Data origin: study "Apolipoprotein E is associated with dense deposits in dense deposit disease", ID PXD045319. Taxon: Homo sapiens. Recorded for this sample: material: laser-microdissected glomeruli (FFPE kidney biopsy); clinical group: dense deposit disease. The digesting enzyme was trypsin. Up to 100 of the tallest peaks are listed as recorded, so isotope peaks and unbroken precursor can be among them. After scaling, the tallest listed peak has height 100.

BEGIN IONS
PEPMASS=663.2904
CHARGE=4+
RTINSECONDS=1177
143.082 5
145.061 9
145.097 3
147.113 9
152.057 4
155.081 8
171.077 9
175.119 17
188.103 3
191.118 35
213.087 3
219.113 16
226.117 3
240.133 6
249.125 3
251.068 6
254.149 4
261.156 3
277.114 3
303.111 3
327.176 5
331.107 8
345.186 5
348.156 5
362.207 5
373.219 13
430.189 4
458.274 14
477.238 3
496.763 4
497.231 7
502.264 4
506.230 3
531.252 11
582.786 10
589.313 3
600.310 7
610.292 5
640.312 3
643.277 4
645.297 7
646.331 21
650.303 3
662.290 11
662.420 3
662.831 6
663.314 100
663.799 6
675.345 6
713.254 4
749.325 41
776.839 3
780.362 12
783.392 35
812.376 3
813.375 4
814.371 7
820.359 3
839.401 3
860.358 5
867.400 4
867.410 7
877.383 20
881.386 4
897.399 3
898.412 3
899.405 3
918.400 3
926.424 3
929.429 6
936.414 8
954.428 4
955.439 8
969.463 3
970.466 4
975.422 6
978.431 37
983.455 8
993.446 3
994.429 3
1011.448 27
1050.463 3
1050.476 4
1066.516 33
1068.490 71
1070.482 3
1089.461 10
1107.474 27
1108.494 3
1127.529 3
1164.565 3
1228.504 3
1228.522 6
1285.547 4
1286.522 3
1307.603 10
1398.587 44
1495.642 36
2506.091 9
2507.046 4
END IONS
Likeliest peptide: GSP(+15.99)GRP(+15.99)GP(+15.99)P(+15.99)GSSGPP(+15.99)GC(+57.02)P(+15.99)GDHGMP(+15.99)GLR [75%]
Observed mass: 2649.132 Da
Fragment matches:
145.06,b2
175.12,y1
327.18,internal P(+15.99)GR
331.11,internal P(+15.99)GC(+57.02)
458.27,y4
497.23,b11-H2O++
506.23,b11++
589.31,y5
610.29,internal P(+15.99)GRP(+15.99)GP(+15.99)
643.28,y12++
646.33,y6
776.84,y15++
783.39,y7
820.36,y16++
839.40,a9
867.40,b9
881.39,y8-NH3
898.41,y8
955.44,y9
983.46,a11
993.45,b11-H2O
994.43,b11-NH3
1011.45,b11
1050.48,y10-H2O
1068.49,y10
1228.52,y11
1285.55,y12
1398.59,y13
1495.64,y14
2506.09,y25